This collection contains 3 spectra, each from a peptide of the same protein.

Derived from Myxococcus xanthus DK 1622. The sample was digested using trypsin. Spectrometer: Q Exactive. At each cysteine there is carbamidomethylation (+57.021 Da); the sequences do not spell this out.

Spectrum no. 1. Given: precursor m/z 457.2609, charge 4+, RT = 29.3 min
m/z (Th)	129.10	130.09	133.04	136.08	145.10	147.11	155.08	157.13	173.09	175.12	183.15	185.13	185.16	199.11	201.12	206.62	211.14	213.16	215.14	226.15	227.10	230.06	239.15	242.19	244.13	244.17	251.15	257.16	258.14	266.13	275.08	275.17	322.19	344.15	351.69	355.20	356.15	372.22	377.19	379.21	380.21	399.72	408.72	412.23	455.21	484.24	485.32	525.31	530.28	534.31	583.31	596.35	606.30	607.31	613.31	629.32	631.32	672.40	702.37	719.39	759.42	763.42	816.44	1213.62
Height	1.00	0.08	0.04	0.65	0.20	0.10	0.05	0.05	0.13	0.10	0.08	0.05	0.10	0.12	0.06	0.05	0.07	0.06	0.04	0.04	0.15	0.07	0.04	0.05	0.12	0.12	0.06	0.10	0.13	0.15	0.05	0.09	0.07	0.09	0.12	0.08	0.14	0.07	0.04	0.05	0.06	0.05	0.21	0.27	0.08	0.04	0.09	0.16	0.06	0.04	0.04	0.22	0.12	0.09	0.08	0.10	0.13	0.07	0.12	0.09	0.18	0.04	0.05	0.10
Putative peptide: KTAALKPEEVYALHQK 99%
Explained peaks:
y1-H2O: 129.10
y1-NH3: 130.09
immonium Y: 136.08
y1: 147.11
y3++: 206.62
int TAA: 244.13
y2-H2O: 257.16
y2-NH3: 258.14
y2: 275.17
int ALH: 322.19
b4-NH3: 355.20
int PEE: 356.15
b4: 372.22
int LHQ: 379.21
y6++: 380.21
y3: 412.23
int PEEV: 455.21
int KPEE: 484.24
y4: 525.31
b10++: 534.31
y5: 596.35
y10++: 607.31
y12-NH3++: 719.39
y6: 759.42
y13++: 763.42
y10: 1213.62

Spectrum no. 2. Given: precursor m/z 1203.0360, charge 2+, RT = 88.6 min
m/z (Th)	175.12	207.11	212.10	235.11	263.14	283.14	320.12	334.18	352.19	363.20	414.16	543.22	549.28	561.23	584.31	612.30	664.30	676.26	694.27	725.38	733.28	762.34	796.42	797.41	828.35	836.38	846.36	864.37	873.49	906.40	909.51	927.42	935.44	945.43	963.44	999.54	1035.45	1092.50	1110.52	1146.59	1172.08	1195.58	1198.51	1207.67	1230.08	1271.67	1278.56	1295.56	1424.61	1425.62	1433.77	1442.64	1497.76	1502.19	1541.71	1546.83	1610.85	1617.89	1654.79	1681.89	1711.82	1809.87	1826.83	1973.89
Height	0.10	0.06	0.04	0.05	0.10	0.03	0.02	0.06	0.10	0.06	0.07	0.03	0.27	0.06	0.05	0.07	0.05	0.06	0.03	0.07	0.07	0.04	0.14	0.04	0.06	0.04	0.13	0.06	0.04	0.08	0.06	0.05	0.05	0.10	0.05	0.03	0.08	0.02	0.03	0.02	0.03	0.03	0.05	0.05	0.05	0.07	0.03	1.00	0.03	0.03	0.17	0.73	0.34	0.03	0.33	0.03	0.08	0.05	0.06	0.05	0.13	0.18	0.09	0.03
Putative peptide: GTGSEFDGLVFPYEQNDWSTR 99%
Explained peaks:
y1: 175.12
int FDG: 320.12
y3: 363.20
b5-H2O: 414.16
y4: 549.28
b6-H2O: 561.23
y5: 664.30
b7-H2O: 676.26
b7: 694.27
b8-H2O: 733.28
a9: 836.38
b9-H2O: 846.36
b9: 864.37
y7: 906.40
a10: 935.44
b10-H2O: 945.43
b10: 963.44
y8: 1035.45
b11-H2O: 1092.50
b11: 1110.52
y9: 1198.51
y10: 1295.56
y11-H2O: 1424.61
y11-NH3: 1425.62
y11: 1442.64
y12: 1541.71
y13: 1654.79
y14: 1711.82
y15: 1826.83
y16: 1973.89
Further peaks fit a co-eluting peptide: NPETGLLALPEPTEAGPAQM[Oxidation]LIK/2 at m/z 1203.63, with b2 212.10, b6 612.30, b7 725.38, b8 796.42, y8 873.49, b9 909.51, y12 1271.67, y14 1497.76, y15 1610.85, y16 1681.89

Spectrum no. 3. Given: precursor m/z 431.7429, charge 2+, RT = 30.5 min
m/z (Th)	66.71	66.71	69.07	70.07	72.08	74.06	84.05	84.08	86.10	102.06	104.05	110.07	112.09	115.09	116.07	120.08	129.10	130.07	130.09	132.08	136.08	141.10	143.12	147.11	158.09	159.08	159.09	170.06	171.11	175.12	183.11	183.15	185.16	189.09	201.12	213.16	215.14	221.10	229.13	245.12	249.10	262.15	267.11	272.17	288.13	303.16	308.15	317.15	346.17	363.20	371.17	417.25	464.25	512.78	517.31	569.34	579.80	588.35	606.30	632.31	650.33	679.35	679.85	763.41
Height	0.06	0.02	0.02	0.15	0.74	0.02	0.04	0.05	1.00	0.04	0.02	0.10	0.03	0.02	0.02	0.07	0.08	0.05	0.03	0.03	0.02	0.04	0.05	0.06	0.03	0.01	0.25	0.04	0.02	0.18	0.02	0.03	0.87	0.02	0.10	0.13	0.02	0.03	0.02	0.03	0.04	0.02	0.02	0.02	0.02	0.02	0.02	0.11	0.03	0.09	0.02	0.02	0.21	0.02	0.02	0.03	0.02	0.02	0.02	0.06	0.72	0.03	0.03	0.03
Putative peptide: VIWTTSR 99%
Explained peaks:
immonium V: 72.08
immonium T: 74.06
immonium L/I: 86.10
immonium R-NH3: 112.09
y1-NH3: 158.09
immonium W: 159.09
y1: 175.12
a2: 185.16
int TS: 189.09
b2: 213.16
y2-NH3: 245.12
y2: 262.15
int WT: 288.13
y5-NH3++: 317.15
y3-NH3: 346.17
y3: 363.20
y4: 464.25
y5-H2O: 632.31
y5: 650.33
y6: 763.41

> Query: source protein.
Uncharacterized protein (MXAN_6184, Q1CZ58).

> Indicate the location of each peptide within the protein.
GTGSEFDGLVFPYEQNDWSTR (104-124), KTAALKPEEVYALHQK (169-184), VIWTTSR (293-299).

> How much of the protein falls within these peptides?
Coverage: 44 of 316 residues, 14%.